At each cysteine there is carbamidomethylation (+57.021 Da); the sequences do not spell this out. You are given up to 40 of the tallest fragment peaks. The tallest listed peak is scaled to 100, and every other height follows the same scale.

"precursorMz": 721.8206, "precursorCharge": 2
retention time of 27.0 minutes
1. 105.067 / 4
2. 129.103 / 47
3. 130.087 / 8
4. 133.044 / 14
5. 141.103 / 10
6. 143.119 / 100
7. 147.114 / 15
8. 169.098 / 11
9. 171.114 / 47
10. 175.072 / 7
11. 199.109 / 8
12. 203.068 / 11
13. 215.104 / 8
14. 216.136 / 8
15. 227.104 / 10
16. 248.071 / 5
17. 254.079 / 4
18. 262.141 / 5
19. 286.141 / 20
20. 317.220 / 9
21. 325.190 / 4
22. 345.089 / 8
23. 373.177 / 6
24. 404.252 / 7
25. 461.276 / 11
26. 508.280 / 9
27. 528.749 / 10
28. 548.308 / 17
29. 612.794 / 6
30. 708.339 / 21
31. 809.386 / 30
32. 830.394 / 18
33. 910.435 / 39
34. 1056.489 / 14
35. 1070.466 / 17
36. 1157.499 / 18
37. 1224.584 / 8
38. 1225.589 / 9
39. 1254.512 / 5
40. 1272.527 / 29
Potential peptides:
#1 AVDSCTTCSGSGLK	confident
Backbone bonds with an ion: 11 of 13 | Protein match: DnaJ homolog 1, mitochondrial (MDJ1, A0A1D8PNQ8) | Protein positions: 208-221 | Organism: Candida albicans | Order taken from the database: A1-V2, G12-L13
Peak labels: a(2) (143.119) | b(2) (171.114) | y(1)-H2O (129.103) | y(9) (910.435) | y(8) (809.386) | y(12) (1272.527) | y(7) (708.339) | b(3) (286.141) | y(11) (1157.499) | y(6) (548.308) | y(10) (1070.466) | y(1) (147.114) | C(cam) immonium (133.044) | y(5) (461.276) | internal-DS (203.068) | y(3) (317.220) | internal-VD (215.104) | y(1)-NH3 (130.087) | internal-DS-CO (175.072) | y(4) (404.252) | b(4) (373.177) | internal-SC (248.071) | y(12)-H2O (1254.512)

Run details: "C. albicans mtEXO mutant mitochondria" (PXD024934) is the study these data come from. The sample analysed here came from Candida albicans. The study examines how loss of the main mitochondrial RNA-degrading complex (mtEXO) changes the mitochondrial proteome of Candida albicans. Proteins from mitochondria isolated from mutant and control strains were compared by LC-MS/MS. The sample: material: isolated mitochondria; extract: FASP trypsin digest. Digestion: trypsin. For these measurements the instrument was LTQ Orbitrap Elite and fragmentation was done by HCD.